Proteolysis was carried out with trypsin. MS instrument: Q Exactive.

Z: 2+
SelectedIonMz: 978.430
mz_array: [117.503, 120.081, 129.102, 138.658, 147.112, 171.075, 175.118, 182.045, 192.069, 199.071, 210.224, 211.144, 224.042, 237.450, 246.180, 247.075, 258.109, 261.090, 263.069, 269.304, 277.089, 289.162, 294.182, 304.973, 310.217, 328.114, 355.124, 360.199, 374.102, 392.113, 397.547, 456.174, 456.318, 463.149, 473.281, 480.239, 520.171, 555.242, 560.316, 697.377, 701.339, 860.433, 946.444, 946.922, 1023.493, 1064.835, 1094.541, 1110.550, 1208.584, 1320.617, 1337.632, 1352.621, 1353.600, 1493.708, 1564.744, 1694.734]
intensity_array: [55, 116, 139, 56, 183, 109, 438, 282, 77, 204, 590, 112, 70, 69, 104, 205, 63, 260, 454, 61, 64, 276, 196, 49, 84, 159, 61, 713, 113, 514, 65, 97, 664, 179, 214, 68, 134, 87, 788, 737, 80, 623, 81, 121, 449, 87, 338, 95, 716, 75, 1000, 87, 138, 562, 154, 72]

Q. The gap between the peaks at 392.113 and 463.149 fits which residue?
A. Gap 71.036: alanine (A), residue mass 71.037.

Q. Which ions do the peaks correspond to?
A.
| m/z | ion |
|---|---|
| 175.118 | y1 |
| 289.162 | y2 |
| 360.199 | y3 |
| 473.281 | y4 |
| 560.316 | y5 |
| 697.377 | y6 |
| 860.433 | y7 |
| 1023.493 | y8 |
| 1094.541 | y9 |
| 1208.584 | y10 |
| 1337.632 | y11 |
| 1493.708 | y13 |
| 1564.744 | y14 |
| 263.069 | b2 |
| 392.113 | b3 |
| 463.149 | b4 |
| 520.171 | b5 |
| 1320.617 | y11-NH3 |
| 199.071 | b2-CH4SO |
| 328.114 | b3-CH4SO |
| 374.102 | b3-H2O |
| 456.174 | b5-CH4SO |
| 555.242 | b6-CH4SO |
| 258.109 | int EAG |

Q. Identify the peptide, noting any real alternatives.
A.
1. DM[+15.9949]EAGVENAYYHSIANR: 99%